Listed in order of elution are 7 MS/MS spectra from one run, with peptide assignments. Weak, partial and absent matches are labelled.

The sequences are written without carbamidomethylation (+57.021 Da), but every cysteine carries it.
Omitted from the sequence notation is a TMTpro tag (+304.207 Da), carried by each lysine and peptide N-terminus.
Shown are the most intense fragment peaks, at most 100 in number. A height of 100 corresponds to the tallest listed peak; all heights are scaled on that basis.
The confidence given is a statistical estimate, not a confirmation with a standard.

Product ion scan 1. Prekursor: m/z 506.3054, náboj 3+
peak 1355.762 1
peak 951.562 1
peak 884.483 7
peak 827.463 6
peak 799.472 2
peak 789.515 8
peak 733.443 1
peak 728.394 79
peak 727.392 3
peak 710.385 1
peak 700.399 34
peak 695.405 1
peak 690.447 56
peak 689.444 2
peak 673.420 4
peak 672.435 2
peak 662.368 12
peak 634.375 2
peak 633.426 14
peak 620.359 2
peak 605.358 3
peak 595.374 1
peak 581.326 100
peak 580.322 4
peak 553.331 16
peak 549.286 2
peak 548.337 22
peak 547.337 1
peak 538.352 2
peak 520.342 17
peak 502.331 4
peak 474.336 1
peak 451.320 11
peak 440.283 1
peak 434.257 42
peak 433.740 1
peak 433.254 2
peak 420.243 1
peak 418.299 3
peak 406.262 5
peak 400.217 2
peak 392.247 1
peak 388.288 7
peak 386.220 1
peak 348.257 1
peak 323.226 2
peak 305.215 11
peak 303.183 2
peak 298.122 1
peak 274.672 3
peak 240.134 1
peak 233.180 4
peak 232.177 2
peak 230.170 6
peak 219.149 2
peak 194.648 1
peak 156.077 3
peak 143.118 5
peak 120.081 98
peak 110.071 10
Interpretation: EFFVGLS(-18.01)K - probable, 90%
PTMs: dehydration on S7 | Bond coverage: 7 of 7
Assigned peaks: 120.081 (immonium F), 240.134 (int. GLS(-18.01)), 305.215 (cleaved tag), 406.262 (a1), 434.257 (b1), 451.320 (y1), 502.331 (y2-H2O), 520.342 (y2), 553.331 (a2), 581.326 (b2), 633.426 (y3), 672.435 (y4-H2O), 673.420 (y4-NH3), 690.447 (y4), 700.399 (a3), 710.385 (b3-H2O), 728.394 (b3), 789.515 (y5), 799.472 (a4), 827.463 (b4), 884.483 (b5)

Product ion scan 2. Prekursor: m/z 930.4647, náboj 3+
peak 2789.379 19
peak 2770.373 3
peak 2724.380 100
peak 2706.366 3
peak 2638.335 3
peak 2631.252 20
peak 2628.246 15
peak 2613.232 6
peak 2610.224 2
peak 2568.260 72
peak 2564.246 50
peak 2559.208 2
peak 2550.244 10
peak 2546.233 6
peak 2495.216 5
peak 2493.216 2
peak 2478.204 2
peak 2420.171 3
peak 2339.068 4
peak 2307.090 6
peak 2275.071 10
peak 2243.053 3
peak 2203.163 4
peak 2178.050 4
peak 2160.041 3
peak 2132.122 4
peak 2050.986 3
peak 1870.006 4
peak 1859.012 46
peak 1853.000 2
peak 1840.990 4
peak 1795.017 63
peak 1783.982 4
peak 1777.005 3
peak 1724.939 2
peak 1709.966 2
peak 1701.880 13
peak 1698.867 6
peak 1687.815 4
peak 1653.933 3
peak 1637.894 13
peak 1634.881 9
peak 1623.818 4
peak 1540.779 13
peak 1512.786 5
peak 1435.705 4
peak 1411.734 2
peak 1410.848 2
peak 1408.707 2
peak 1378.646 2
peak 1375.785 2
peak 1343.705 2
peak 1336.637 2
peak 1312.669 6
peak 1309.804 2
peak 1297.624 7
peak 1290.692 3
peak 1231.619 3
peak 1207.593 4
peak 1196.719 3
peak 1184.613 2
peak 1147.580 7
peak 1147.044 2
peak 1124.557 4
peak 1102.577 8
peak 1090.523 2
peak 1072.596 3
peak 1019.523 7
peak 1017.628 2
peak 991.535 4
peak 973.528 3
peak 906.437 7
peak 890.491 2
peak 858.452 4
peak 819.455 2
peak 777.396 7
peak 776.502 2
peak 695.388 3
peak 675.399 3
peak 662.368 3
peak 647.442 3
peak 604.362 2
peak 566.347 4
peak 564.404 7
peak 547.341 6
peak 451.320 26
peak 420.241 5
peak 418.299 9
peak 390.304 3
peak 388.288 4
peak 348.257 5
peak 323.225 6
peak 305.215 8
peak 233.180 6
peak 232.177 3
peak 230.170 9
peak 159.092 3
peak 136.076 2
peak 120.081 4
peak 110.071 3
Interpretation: LEGAGSATVAEVEM(+15.99)PFYEDK, carrying a sodium ion in place of a proton (+21.982 Da) at an undetermined site - probable, 90%
Assigned peaks: 120.081 (immonium F), 136.076 (immonium Y), 305.215 (cleaved tag), 390.304 (a1), 418.299 (b1), 451.320 (y1), 547.341 (b2), 566.347 (y2), 604.362 (b3), 675.399 (b4), 695.388 (y3), 819.455 (b6), 858.452 (y4), 890.491 (b7), 973.528 (b8-H2O), 991.535 (b8), 1072.596 (b9-H2O), 1102.577 (y6), 1312.669 (b11), 1378.646 (y8), 1411.734 (b12), 1512.786 (a13), 1540.779 (b13), 1623.818 (b14-CH4SO), 1687.815 (b14), 2050.986 (y16-CH4SO), 2160.041 (b18-CH4SO), 2243.053 (y18), 2275.071 (b19-CH4SO), 2339.068 (b19), 2789.379 (p)

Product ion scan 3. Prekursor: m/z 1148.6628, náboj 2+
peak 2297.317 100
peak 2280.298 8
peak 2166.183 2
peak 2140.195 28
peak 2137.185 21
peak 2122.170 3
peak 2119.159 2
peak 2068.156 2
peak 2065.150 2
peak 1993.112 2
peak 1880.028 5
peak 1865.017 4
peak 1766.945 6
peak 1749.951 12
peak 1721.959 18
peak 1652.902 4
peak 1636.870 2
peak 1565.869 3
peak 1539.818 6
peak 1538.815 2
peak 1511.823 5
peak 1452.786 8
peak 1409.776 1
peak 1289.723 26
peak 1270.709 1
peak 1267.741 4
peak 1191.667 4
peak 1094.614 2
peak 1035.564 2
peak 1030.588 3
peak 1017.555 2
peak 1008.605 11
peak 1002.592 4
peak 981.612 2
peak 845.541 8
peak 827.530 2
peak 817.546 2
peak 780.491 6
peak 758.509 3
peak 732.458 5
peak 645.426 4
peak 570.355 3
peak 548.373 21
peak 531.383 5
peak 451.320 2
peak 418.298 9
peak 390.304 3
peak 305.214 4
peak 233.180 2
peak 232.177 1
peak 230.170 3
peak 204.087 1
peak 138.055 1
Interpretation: LINSLYPPGQEPIPK and a sodium ion in place of a proton (+21.982 Da), position not fixed by the fragments - probable, 90%
Assigned peaks: 305.214 (cleaved tag), 390.304 (a1), 418.298 (b1), 451.320 (y1), 531.383 (b2), 548.373 (y2), 645.426 (b3), 732.458 (b4), 758.509 (y4), 817.546 (a5), 827.530 (b5-H2O), 845.541 (b5), 1008.605 (b6), 1094.614 (y7), 1191.667 (y8), 1270.709 (y9-H2O), 1538.815 (b11)

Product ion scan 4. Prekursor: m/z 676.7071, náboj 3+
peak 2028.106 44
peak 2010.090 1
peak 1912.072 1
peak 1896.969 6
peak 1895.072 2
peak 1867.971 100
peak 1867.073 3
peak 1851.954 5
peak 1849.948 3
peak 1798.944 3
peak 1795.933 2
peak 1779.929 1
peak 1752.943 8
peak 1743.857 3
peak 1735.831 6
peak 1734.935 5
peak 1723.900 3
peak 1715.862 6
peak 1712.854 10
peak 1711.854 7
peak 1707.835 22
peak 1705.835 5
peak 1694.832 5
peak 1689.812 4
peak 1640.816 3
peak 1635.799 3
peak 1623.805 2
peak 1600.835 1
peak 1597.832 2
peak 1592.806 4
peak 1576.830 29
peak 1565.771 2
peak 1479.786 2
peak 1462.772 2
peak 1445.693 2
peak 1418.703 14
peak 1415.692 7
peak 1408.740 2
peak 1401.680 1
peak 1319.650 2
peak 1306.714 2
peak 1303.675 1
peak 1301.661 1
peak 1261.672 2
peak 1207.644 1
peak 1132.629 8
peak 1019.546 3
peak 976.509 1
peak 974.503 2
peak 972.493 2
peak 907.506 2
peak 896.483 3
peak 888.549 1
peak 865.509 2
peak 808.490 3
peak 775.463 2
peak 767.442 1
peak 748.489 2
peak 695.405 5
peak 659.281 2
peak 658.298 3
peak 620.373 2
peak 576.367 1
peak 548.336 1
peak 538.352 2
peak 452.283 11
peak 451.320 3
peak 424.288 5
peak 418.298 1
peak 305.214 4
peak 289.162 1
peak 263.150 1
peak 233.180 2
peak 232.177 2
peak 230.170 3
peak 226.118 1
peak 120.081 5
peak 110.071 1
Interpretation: unknown

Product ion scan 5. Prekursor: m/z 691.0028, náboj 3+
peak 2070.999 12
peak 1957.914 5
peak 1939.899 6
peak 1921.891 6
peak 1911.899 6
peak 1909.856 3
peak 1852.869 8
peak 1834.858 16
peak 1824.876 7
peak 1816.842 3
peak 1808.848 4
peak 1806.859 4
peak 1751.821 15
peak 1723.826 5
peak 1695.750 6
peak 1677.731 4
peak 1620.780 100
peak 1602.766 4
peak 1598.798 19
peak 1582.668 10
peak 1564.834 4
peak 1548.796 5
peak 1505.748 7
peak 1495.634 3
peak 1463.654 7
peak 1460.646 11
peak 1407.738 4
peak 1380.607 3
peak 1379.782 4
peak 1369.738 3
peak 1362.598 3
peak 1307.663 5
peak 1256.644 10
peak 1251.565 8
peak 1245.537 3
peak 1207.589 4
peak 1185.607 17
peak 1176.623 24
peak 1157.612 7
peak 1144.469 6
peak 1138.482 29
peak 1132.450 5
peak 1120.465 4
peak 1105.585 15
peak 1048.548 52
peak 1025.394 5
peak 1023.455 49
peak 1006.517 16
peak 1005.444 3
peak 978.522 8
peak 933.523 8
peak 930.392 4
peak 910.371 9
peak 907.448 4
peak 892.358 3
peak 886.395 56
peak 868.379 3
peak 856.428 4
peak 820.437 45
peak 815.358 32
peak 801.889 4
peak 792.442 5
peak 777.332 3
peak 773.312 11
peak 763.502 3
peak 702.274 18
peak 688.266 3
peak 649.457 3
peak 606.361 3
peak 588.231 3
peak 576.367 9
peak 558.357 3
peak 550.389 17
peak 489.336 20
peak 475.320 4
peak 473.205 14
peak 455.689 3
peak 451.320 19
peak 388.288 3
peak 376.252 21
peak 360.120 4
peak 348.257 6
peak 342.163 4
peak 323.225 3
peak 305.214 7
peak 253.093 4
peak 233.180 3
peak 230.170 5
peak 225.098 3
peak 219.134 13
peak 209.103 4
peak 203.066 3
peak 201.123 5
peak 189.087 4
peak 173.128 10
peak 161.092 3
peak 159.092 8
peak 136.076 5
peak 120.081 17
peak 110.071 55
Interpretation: AISDELDHALNDMTSI with a sodium ion in place of a proton (+21.982 Da) (unlocalised) - probable, 90%
Assigned peaks: 110.071 (immonium H), 161.092 (int. TS-CO), 189.087 (int. TS), 201.123 (y2-H2O), 203.066 (int. SD), 209.103 (int. HA), 219.134 (y2), 225.098 (int. DH-CO), 253.093 (int. DH), 305.214 (cleaved tag), 348.257 (a1), 376.252 (b1), 489.336 (b2), 558.357 (b3-H2O), 576.367 (b3), 588.231 (y5), 702.274 (y6), 792.442 (a5), 801.889 (b12-H2O++), 815.358 (y7), 820.437 (b5), 868.379 (y8-H2O), 886.395 (y8), 933.523 (b6), 1005.444 (y9-H2O), 1023.455 (y9), 1048.548 (b7), 1120.465 (y10-H2O), 1138.482 (y10), 1157.612 (a8), 1185.607 (b8), 1251.565 (y11), 1256.644 (b9), 1362.598 (y12-H2O), 1369.738 (b10), 1380.607 (y12), 1495.634 (y13), 1582.668 (y14), 1602.766 (b12-H2O), 1620.780 (b12), 1677.731 (y15-H2O), 1695.750 (y15), 1723.826 (a13), 1751.821 (b13), 1824.876 (a14), 1834.858 (b14-H2O), 1852.869 (b14), 1911.899 (a15), 1921.891 (b15-H2O), 1939.899 (b15), 2070.999 (p)

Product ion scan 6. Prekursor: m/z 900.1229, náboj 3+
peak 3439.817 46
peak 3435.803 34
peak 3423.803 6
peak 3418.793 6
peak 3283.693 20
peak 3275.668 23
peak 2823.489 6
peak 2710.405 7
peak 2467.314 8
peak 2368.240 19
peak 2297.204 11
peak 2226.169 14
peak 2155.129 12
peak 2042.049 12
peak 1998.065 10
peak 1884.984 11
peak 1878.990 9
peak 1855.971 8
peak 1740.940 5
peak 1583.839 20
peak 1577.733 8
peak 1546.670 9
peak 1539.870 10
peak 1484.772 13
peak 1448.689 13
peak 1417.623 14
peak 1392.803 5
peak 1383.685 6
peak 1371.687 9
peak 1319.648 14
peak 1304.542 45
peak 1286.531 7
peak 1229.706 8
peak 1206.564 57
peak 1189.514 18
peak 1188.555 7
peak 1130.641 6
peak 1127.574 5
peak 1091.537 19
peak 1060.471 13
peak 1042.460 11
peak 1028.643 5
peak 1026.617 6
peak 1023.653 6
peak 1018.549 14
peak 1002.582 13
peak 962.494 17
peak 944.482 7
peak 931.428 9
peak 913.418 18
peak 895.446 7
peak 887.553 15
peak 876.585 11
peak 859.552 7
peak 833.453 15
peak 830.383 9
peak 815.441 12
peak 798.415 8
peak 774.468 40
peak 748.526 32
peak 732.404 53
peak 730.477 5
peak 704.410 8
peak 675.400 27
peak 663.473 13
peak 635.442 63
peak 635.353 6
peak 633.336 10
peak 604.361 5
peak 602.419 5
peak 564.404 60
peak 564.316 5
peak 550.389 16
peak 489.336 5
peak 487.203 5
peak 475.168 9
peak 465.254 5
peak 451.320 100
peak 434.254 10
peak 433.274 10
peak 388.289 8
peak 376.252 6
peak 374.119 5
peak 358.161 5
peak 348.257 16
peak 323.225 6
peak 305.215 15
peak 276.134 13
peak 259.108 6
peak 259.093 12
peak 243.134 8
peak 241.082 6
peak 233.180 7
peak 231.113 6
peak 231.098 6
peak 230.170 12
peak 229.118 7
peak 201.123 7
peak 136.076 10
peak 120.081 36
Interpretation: QMS(+79.97)VTEEDLEEFQLALK - secure, 99%
PTMs: phosphorylation on S3 | Bond coverage: 15 of 16
Assigned peaks: 120.081 (immonium F), 201.123 (int. VT), 229.118 (int. DL), 231.098 (int. TE), 241.082 (int. EE-H2O), 243.134 (int. LE), 259.093 (int. EE), 276.134 (int. FQ), 305.215 (cleaved tag), 358.161 (int. EDL), 374.119 (int. EED), 433.274 (b1), 451.320 (y1), 475.168 (int. TEED), 487.203 (int. EEDL), 564.316 (b2), 564.404 (y2), 633.336 (b3-H3PO4), 635.442 (y3), 732.404 (b4-H3PO4), 748.526 (y4), 830.383 (b4), 833.453 (b5-H3PO4), 859.552 (y5-NH3), 876.585 (y5), 913.418 (b5-H2O), 931.428 (b5), 962.494 (b6-H3PO4), 1023.653 (y6), 1042.460 (b6-H2O), 1060.471 (b6), 1091.537 (b7-H3PO4), 1189.514 (b7), 1206.564 (b8-H3PO4), 1286.531 (b8-H2O), 1304.542 (b8), 1319.648 (b9-H3PO4), 1417.623 (b9), 1448.689 (b10-H3PO4), 1546.670 (b10), 1577.733 (b11-H3PO4)

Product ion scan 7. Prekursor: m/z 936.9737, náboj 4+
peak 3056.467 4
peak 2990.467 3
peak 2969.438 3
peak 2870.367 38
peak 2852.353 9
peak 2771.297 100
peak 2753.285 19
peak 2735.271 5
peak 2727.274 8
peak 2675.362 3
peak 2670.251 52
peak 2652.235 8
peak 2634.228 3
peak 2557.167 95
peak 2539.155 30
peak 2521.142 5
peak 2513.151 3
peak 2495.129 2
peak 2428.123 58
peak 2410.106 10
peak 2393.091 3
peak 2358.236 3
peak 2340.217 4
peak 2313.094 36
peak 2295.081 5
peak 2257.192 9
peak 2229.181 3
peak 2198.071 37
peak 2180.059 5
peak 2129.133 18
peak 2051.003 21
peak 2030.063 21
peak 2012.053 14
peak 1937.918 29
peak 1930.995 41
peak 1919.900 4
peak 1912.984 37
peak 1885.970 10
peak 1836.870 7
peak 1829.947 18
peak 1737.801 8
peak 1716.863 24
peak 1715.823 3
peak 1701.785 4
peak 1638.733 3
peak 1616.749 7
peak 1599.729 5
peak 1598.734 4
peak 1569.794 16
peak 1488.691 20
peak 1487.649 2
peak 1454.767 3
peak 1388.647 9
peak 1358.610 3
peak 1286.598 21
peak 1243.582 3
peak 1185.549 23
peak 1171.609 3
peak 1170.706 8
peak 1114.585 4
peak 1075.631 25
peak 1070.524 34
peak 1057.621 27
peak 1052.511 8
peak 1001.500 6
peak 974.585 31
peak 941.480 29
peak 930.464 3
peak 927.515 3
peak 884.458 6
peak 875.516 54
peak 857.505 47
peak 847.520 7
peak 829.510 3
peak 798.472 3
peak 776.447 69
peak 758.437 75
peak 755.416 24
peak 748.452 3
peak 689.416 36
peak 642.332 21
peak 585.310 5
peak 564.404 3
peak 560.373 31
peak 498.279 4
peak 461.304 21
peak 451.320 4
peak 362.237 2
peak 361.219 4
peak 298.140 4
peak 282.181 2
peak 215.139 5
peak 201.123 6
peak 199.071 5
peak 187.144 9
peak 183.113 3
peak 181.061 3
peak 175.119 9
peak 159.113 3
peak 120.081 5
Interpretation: GVVESVVTIEDDFITVVQTTTDEGELGSHSVR and a sodium ion in place of a proton (+21.982 Da), position not fixed by the fragments - probable, 90%
Assigned peaks: 120.081 (immonium F), 175.119 (y1), 183.113 (int. VT-H2O), 187.144 (int. TI-CO), 201.123 (int. VT), 215.139 (int. TI), 361.219 (y3), 362.237 (b1), 461.304 (b2), 498.279 (y4), 560.373 (b3), 585.310 (y5), 642.332 (y6), 689.416 (b4), 748.452 (a5), 755.416 (y7), 758.437 (b5-H2O), 776.447 (b5), 847.520 (a6), 857.505 (b6-H2O), 875.516 (b6), 884.458 (y8), 941.480 (y9), 974.585 (b7), 1052.511 (y10-H2O), 1057.621 (b8-H2O), 1070.524 (y10), 1075.631 (b8), 1170.706 (b9-H2O), 1185.549 (y11), 1286.598 (y12), 1488.691 (y14), 1569.794 (b12), 1598.734 (y15-H2O), 1599.729 (y15-NH3), 1616.749 (y15), 1715.823 (y16), 1716.863 (b13), 1829.947 (b14), 1912.984 (b15-H2O), 1930.995 (b15), 2012.053 (b16-H2O), 2030.063 (b16), 2129.133 (b17), 2229.181 (a18), 2257.192 (b18), 2295.081 (y21-H2O), 2313.094 (y21), 2340.217 (b19-H2O), 2358.236 (b19), 2410.106 (y22-H2O), 2428.123 (y22), 2539.155 (y23-H2O), 2557.167 (y23), 2652.235 (y24-H2O), 2670.251 (y24), 2675.362 (b22), 2753.285 (y25-H2O), 2771.297 (y25), 2852.353 (y26-H2O), 2870.367 (y26), 2969.438 (y27), 2990.467 (b25), 3056.467 (y28)

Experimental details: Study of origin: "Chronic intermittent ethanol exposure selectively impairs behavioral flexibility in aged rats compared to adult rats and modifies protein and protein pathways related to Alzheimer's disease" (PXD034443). In terms of species, the sample is from Rattus norvegicus. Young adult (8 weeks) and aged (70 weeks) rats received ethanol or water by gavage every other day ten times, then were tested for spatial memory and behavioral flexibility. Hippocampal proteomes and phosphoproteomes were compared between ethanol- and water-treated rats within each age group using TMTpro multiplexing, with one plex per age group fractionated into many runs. Sample conditions: material: hippocampus; time: aged (70 weeks old at start); tmt mix: ethanol gavage and water gavage rats; fraction: 15. Cleaved with trypsin. Spectra were acquired on Q Exactive HF.